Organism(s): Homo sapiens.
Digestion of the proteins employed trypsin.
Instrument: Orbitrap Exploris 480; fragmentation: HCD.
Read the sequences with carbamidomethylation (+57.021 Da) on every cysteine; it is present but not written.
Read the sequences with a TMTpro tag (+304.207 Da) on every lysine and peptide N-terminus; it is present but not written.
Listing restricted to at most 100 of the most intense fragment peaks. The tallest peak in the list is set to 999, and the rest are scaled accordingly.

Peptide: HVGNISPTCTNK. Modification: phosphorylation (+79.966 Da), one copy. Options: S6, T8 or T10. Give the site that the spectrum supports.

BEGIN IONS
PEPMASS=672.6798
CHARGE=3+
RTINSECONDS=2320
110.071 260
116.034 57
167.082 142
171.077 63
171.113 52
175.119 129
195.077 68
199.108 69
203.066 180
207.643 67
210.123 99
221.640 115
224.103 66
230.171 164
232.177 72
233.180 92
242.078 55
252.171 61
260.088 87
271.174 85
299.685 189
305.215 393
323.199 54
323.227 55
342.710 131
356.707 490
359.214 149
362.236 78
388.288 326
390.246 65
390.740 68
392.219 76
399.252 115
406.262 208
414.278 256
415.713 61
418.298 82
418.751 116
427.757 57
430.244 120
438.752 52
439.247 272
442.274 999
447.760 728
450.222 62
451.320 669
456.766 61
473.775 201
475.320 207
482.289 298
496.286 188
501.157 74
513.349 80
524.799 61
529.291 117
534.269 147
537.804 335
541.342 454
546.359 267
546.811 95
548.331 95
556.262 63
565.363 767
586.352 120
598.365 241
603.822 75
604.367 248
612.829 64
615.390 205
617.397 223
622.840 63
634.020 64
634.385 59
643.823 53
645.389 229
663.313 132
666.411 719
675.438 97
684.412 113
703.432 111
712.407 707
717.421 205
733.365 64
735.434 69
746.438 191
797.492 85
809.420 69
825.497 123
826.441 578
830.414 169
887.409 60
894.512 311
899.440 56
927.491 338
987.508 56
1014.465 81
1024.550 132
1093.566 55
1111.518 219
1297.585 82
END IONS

Localized to S6: HVGNIS[Phospho]PTCTNK. ion(s): y5 at 927.491 and y6 at 1024.550 | fits: S6 | does not fit: T8. The site that agrees with y3 at 666.411, y4 at 826.441 and y5 at 927.491 is S6 and not T10.

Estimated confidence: 0.99
Interpreted peaks: 442.274: b1 | 565.363: y2 | 447.760: b6-H3PO4++ | 666.411: y3 | 712.407: b4 | 451.320: y1 | 826.441: y4 | 356.707: b4++ | 541.342: b2 | 305.215: tag ion | 927.491: y5 | 894.512: b6-H3PO4 | 110.071: immonium H | 414.278: a1 | 598.365: b3 | 299.685: b3++ | 496.286: b7-H3PO4++ | 1024.550: y6 | 825.497: b5 | 221.640: b1++ | 684.412: a4 | 546.811: b8-H3PO4++ | 271.174: b2++ | 797.492: a5 | 513.349: a2 | 603.822: y8-H3PO4++ | 809.420: y4-NH3 | 199.108: int(PT) | 1093.566: y7-H3PO4 | 171.113: int(PT-CO)